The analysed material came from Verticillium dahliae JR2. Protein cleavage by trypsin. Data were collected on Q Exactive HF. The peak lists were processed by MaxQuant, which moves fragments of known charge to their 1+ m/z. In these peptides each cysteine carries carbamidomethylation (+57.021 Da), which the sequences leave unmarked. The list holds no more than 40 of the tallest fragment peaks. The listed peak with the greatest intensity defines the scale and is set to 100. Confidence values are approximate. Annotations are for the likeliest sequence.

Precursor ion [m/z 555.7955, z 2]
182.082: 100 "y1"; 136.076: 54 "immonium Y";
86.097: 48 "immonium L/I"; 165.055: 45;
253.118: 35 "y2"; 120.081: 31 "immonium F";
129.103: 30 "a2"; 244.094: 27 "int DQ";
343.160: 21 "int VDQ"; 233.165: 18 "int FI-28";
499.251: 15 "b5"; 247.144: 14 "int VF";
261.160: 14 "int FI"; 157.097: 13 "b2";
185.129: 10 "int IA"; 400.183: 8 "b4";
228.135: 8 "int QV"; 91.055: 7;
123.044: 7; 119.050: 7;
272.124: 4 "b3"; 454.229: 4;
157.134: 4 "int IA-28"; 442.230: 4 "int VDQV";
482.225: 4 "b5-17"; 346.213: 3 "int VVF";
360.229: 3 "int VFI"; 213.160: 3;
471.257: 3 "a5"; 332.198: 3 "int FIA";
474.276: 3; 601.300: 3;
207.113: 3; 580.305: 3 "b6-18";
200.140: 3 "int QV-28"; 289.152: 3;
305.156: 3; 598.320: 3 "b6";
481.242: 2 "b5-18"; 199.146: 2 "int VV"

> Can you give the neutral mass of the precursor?
It comes to 1109.576 Da, via (m/z − 1.00728) × 2.

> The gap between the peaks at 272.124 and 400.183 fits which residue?
The gap is 128.059, which matches glutamine (Q), residue mass 128.059.

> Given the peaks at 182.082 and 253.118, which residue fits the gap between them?
It works out to 71.036, which fits alanine (A) (residue mass 71.037).

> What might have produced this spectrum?
GVDQVVFIAY
Confidence in the match: 0.99